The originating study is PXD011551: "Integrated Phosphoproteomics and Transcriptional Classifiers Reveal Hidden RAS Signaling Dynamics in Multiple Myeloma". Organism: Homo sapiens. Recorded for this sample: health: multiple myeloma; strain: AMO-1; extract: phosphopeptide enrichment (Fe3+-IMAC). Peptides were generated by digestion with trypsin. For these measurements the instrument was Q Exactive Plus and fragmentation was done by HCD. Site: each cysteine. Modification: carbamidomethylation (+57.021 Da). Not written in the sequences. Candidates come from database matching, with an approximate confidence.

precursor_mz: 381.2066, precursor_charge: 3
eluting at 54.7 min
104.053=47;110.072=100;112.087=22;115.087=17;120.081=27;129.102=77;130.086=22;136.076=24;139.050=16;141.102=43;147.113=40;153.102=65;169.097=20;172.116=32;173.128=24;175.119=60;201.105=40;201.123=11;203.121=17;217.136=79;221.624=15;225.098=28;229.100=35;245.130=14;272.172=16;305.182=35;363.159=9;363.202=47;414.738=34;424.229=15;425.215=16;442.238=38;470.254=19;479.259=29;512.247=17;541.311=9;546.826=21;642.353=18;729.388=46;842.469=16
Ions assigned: 147.113: y1+ +K | 305.182: y3+ +SA | 442.238: y4+ +H | 221.624: y4++ | 541.311: y5+ +V | 642.353: y6+ +T | 729.388: y7+ +S | 842.469: y8+ +L | 169.097: b2+ +AP | 129.102: y1-H2O+ | 130.086: y1-NH3+ | 201.123: y2-NH3+ | 424.229: y4-H2O+ | 425.215: y4-NH3+ | 141.102: a2+ | 104.053: immonium M | 110.072: immonium H
Possible sequences:
1) APMLSTVHSAK - 0.99
Elemental formula: C49H84N14O15S
Theoretical neutral mass: 1140.5961 Da
Mass error: +1.6 ppm
Bond coverage: 8 of 10
Source protein: Bcl-2-associated transcription factor 1 (BCLAF1, Q9NYF8)
Organism: Homo sapiens
Precursor neutral mass: 1140.598 Da
Specificity: one end was not made by the enzyme
Residues whose order the peaks leave open: A1-P2, S9-A10